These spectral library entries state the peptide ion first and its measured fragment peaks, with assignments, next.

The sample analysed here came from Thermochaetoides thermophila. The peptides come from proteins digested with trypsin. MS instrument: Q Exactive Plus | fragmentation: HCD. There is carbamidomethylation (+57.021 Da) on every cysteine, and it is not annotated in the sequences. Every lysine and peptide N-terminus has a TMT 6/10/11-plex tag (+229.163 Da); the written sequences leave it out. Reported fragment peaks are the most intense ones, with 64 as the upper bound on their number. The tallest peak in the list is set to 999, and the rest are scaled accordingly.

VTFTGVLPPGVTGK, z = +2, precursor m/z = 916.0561
101.784 24
120.080 32 immonium F
138.054 30
169.096 44
173.464 189
173.474 59
175.118 29
204.086 32
230.169 282 whole tag
248.179 123
301.243 89 a1
329.237 167 b1
343.253 27
376.274 110 y1
392.222 65
396.937 25
430.285 97 b2
433.296 89 y2
442.321 23
442.774 42 y7++
443.325 26
473.327 28
475.342 28
527.374 28
534.343 95 y3
549.358 27 a3
554.276 34
577.351 72 b3
614.368 24
643.433 130
678.402 90 b4
690.433 41 y5
693.029 24
715.439 36
716.326 24
727.413 25
728.411 35
735.422 171 b5
757.474 46
787.485 169 y6
806.498 100 a6
814.504 51
834.491 426 b6
856.540 33
866.520 27 y7-H2O
883.534 62
884.538 999 y7
894.049 27
901.536 28
907.049 34 parent-H2O++
919.579 26 a7
947.575 496 b7
956.753 23
997.624 149 y8
1039.069 87
1096.679 28
1144.617 101
1153.713 61 y10
1254.760 46 y11
1328.718 23
1388.791 26
1502.867 39 y13
1673.972 44
1675.984 37
Est. probability: 0.99

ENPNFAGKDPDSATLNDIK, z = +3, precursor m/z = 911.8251
101.313 45
101.350 50
136.075 39
173.469 113
175.118 41
230.170 257 whole tag
248.180 210
331.217 30 a1
359.211 108 b1
376.275 201 y1
445.260 36 a2
473.255 151 b2
489.358 316 y2
522.312 41
571.351 54
603.402 50
604.386 54 y3
658.869 62 b8++
676.899 72
680.392 30
684.349 44 b4
715.883 94
716.384 999 b9++
718.430 92 y4
764.415 29
821.922 30
822.423 354 b11++
831.417 62 b5
831.513 74 y5
880.461 52
897.155 32
901.465 57 b13++
902.464 66
905.485 44
905.819 138 parent-H2O+++
906.152 253 parent-NH3+++
916.510 63 y13++
932.559 49 y6
952.024 38 y14++
959.510 61
993.551 59
994.537 30
1025.560 43 y15++
1065.539 34 b16++
1073.556 31
1090.630 154 y8
1104.507 32
1105.513 37
1122.570 36
1123.056 203 b17++
1131.107 150 y17++
1141.695 34
1171.591 33
1179.606 53 b18++
1188.128 88 y18++
1252.652 46
1274.629 45
1276.631 36
1279.657 44
1280.160 81
1288.174 81
1288.672 241
1302.706 389 y10
1431.758 48 b9
Est. probability: 0.99

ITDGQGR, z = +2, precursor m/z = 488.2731
110.071 109
112.087 117 immonium R-NH3
115.086 56
116.070 55
158.092 237 y1-NH3
173.149 97
173.464 81
175.119 512 y1
176.159 79
188.159 53
215.113 118 y2-NH3
230.170 908 whole tag
248.180 375
272.171 87
287.191 91
303.222 186
312.177 269
315.258 133 a1
317.202 48
331.217 496
343.253 151 b1
359.211 98
376.274 69
417.219 925 y4
422.294 61
433.296 398
444.301 209 b2
456.776 999
460.260 140
465.771 49
466.286 156
478.779 61
479.290 115
479.767 54
530.267 58
531.270 72
531.334 59 a3
542.329 60
543.296 201
547.997 140
548.323 56
559.328 720 b3
602.370 183
616.349 171 b4
633.294 263 y6
633.377 95
641.381 56
644.356 53
645.376 705
673.407 176
705.334 61
716.413 97 a5
743.431 55
744.408 181 b5
746.372 68
746.420 114
755.419 80
757.433 60
801.433 114 b6
816.435 68
817.442 254
818.418 563
818.446 490
819.441 576
Est. probability: 0.99